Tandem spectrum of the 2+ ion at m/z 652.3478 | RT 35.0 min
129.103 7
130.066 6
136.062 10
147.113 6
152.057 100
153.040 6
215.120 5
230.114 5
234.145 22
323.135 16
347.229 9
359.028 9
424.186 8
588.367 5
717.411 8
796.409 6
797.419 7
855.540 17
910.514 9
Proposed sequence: QTQTQEAGIISK (near certain)
Chemical formula: C54H94N16O21 | Bonds covered: 6 of 11 | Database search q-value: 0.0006 | Protein: Large ribosomal subunit protein uL24 (rplX, Q57CR9) | Residues: 48-59 | Precursor neutral mass: 1302.681 Da
Fragment assignments: 129.103 [y1-H2O] | 147.113 [y1] | 230.114 [b2] | 234.145 [y2] | 347.229 [y3] | 588.367 [y6] | 717.411 [y7]

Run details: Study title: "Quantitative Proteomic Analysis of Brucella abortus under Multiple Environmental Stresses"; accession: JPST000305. The sample was prepared from Brucella abortus. Experimental condition: strain: 104-M; material: cells. The peptides come from proteins digested with trypsin. Data acquired on Q Exactive.